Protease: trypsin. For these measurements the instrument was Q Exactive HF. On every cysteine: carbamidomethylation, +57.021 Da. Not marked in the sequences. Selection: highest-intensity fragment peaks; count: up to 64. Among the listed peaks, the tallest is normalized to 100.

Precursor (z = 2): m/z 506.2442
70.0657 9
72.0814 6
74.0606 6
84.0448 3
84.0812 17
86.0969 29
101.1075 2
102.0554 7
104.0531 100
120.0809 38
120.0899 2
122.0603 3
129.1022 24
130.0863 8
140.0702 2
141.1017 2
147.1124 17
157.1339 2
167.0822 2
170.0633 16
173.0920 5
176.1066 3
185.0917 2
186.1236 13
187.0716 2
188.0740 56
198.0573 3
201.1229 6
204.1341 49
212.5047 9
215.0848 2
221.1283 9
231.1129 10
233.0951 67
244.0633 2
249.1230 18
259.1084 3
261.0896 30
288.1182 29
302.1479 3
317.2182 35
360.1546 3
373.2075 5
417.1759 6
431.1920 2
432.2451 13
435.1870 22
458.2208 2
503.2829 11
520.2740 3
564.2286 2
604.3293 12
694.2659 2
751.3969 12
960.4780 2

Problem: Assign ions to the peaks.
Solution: {"y1": 147.1124, "y2": 204.1341, "y3": 317.2182, "y4": 432.2451, "y5": 503.2829, "y6": 604.3293, "y7": 751.3969, "b2": 261.0896, "y1-18": 129.1022, "y1-17": 130.0863, "y2-18": 186.1236, "a2": 233.0951, "internal TA": 173.0920, "internal AD": 187.0716, "internal FT-28": 221.1283, "internal FT-18": 231.1129, "internal FT": 249.1230, "internal TAD": 288.1182, "internal FTAD": 435.1870, "immonium T": 74.0606, "immonium E-18": 84.0448, "immonium K-17": 84.0812, "immonium L/I": 86.0969, "immonium K": 101.1075, "immonium E": 102.0554, "immonium M": 104.0531, "immonium F": 120.0809}

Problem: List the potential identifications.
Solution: MEFTADIGK
Confidence: 0.99